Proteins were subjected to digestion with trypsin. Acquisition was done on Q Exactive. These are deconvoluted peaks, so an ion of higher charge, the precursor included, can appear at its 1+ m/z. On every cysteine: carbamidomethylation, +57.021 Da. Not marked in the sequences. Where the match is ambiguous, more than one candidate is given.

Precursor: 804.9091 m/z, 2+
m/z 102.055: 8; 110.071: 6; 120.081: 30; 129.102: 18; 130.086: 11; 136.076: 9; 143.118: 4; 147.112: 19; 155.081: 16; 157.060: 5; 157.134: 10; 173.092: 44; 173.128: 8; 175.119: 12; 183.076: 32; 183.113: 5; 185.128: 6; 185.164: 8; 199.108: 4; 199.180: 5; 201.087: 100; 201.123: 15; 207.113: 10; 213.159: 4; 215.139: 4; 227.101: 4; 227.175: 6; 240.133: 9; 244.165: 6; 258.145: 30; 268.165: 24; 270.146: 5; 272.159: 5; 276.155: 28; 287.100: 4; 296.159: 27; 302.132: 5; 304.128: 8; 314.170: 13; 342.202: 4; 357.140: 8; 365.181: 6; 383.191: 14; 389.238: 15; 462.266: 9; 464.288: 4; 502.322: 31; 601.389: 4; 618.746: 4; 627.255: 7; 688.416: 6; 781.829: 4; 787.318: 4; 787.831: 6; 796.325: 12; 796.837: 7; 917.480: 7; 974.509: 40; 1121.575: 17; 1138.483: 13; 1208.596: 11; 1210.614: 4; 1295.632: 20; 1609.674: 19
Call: EAISSFGNDSVLIEK, 99%
Precursor error: -0.4 ppm
Bond coverage: 12 of 14
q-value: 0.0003
Matched peaks: 102.055 (a1); 120.081 (imm F); 129.102 (y1-H2O); 130.086 (y1-NH3); 147.112 (y1); 157.134 (internal AI-CO); 173.092 (a2); 173.128 (internal IS-CO); 183.076 (b2-H2O); 183.113 (internal IS-H2O); 185.128 (internal AI); 185.164 (internal VL-CO); 199.180 (internal LI-CO); 201.087 (b2); 201.123 (internal IS); 213.159 (internal VL); 227.175 (internal LI); 258.145 (y2-H2O); 272.159 (internal AIS); 276.155 (y2); 287.100 (internal GND); 296.159 (b3-H2O); 302.132 (internal DSV); 314.170 (b3); 383.191 (b4-H2O); 389.238 (y3); 502.322 (y4); 601.389 (y5); 688.416 (y6); 917.480 (y8); 974.509 (y9); 1121.575 (y10); 1208.596 (y11); 1295.632 (y12)